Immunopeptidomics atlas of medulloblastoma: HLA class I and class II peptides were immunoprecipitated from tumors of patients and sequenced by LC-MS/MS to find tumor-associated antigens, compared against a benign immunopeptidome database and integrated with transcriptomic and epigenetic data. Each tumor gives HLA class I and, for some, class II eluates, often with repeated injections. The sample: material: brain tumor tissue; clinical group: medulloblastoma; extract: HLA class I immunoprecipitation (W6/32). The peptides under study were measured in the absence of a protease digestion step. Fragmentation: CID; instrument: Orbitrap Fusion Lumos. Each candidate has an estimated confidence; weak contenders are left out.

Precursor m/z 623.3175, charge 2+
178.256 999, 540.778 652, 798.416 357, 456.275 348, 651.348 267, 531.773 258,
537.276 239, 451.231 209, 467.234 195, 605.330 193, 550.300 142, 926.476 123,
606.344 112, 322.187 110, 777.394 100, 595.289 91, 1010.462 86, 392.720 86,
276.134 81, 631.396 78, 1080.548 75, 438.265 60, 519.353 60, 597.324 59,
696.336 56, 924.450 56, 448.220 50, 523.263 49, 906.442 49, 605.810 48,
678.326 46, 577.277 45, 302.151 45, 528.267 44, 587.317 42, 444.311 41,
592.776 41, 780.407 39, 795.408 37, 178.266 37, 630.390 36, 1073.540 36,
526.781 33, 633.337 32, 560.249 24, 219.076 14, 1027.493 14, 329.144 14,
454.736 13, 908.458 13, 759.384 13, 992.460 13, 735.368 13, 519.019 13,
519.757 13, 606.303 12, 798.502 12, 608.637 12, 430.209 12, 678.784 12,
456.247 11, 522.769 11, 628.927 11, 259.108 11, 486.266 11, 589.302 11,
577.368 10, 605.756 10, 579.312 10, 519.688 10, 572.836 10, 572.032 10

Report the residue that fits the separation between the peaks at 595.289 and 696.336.
The separation is 101.047, consistent with threonine (T) at residue mass 101.048.

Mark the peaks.
276.134 [int(FQ)] | 302.151 [b3-H2O] | 322.187 [y2] | 430.209 [b4-H2O] | 448.220 [b4] | 451.231 [y3] | 454.736 [y7-H2O++] | 486.266 [int(TVER)] | 528.267 [y8-H2O++] | 531.773 [b9-H2O++] | 537.276 [y8++] | 540.778 [b9++] | 550.300 [y4] | 577.277 [b5-H2O] | 595.289 [b5] | 633.337 [y5-H2O] | 651.348 [y5] | 678.326 [b6-H2O] | 696.336 [b6] | 777.394 [b7-H2O] | 780.407 [y6-H2O] | 795.408 [b7] | 798.416 [y6] | 906.442 [b8-H2O] | 908.458 [y7-H2O] | 924.450 [b8] | 926.476 [y7] | 1073.540 [y8] | 1080.548 [b9]

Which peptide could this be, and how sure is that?
  ATFQFTVERF	99%

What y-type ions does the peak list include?
y2, y3, y4, y5, y6, y7 and y8.

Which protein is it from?
Ubiquitin carboxyl-terminal hydrolase 7 (USP7, Q93009), residues 69 to 78.

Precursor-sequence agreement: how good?
Since the calculated m/z is 623.3168, the error works out to +1.2 ppm.

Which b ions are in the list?
b4, b5, b6, b7, b8 and b9.